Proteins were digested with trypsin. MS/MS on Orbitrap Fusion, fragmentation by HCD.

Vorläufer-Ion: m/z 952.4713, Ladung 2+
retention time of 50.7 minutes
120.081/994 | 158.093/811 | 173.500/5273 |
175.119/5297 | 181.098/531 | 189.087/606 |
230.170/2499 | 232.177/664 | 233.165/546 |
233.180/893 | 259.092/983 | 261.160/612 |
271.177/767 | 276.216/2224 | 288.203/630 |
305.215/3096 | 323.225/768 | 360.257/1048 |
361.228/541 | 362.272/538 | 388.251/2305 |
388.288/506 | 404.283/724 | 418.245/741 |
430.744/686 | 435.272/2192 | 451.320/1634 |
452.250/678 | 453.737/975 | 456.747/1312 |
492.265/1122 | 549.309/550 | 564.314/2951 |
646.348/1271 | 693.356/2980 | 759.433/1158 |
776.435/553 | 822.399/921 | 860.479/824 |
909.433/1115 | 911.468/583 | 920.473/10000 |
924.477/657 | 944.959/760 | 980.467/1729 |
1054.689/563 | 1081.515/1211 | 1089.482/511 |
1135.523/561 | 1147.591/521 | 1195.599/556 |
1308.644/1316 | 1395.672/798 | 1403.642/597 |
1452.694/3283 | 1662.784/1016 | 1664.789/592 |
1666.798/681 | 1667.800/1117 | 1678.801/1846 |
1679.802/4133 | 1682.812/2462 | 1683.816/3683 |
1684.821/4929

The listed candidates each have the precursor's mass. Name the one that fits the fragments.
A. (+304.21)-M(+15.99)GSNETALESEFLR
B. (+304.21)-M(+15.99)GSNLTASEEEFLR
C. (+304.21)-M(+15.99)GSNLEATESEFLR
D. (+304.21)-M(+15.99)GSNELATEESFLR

Option: B; peptide: (+304.21)-M(+15.99)GSNLTASEEEFLR. Number of matched b and y ions: 8 for A, 14 for B, 9 for C and 7 for D.

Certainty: almost certain, 99%
Ions assigned: p-CH4SO++ 920.473; y1 175.119; y13 1452.694; intact tag 305.215; y5 693.356; y4 564.314; y3 435.272; y8 980.467; y11 1308.644; b4-CH4SO 646.348; y9 1081.515; b5-CH4SO 759.433; y7 909.433; immonium F 120.081; y6 822.399; b6-CH4SO 860.479; y1-NH3 158.093; y12 1395.672; y2-NH3 271.177; y3-NH3 418.245; b1 452.250; b6 924.477; y2 288.203; b9-CH4SO 1147.591